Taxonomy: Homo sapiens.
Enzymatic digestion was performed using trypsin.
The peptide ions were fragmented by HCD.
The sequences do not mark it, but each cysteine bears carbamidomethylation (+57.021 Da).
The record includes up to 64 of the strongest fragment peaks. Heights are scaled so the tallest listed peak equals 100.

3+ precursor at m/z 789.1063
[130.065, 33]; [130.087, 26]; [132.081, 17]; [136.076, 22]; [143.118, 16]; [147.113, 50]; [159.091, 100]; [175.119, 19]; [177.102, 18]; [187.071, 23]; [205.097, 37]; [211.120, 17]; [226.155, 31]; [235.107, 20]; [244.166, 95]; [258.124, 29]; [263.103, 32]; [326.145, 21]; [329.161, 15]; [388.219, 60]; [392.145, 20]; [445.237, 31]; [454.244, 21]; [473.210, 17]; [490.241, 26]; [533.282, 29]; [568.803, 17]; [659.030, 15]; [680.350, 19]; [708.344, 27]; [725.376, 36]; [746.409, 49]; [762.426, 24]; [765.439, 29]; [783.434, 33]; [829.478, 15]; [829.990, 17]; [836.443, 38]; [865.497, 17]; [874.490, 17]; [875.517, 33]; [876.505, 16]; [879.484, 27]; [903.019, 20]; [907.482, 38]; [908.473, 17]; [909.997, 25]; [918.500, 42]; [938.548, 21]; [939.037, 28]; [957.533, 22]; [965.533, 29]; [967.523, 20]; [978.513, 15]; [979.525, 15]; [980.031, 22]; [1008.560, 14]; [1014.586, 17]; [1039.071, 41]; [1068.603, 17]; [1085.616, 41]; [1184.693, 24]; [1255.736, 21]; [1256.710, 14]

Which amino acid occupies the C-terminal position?
Lysine (K).

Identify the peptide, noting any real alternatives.
FGERAFKAWAVARLSQRFPK [firm, 99%]

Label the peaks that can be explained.
130.087 is y1-NH3, 147.113 is y1, 159.091 is Imm-W, 177.102 is a2, 187.071 is internal GE, 205.097 is b2, 226.155 is y2-H2O, 244.166 is y2, 258.124 is internal AW, 329.161 is internal AWA, 445.237 is b8-H2O++, 454.244 is b8++, 473.210 is b4-NH3, 490.241 is b4, 680.350 is a6, 708.344 is b6, 762.426 is y6, 765.439 is y13++, 783.434 is parent-NH3+++, 829.478 is y14++, 836.443 is b7, 875.517 is y7, 879.484 is a8, 903.019 is y15++, 907.482 is b8, 909.997 is b16++, 938.548 is y16++, 979.525 is b17-NH3++, 980.031 is b17-NH3++ M+1, 1014.586 is y8-NH3, 1085.616 is y9-NH3, 1184.693 is y10-NH3, 1255.736 is y11-NH3

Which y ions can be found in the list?
y1, y2, y6, y7, y13, y14, y15 and y16.

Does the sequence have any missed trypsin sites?
4: after R4, K7, R13 and R17.

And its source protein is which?
Albumin (ALB, P02768), residues 230 to 249.

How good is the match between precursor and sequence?
Theoretical m/z = 789.1062, thus error = +0.1 ppm.